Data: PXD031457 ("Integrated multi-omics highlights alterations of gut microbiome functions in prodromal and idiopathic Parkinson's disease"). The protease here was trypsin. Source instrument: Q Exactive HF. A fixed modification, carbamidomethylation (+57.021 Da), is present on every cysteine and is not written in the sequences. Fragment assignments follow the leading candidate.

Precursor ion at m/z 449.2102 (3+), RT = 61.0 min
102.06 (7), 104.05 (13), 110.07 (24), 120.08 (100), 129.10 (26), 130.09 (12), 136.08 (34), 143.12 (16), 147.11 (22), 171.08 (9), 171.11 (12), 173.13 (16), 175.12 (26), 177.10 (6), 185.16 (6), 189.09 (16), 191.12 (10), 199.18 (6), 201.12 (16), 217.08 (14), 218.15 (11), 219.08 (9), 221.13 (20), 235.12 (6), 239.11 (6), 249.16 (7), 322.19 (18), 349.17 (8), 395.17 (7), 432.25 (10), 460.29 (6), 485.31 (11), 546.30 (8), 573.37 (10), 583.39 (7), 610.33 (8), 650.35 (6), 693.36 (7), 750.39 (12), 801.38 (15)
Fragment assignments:
| m/z | ion |
|---|---|
| 175.12 | y1 |
| 322.19 | y2 |
| 801.38 | y6 |
| 201.12 | a2 |
| 104.05 | immonium M |
| 110.07 | immonium H |
| 120.08 | immonium F |
Ranked matches:
* LDMANPNMHFR (70%)
Precursor neutral mass: 1344.609 Da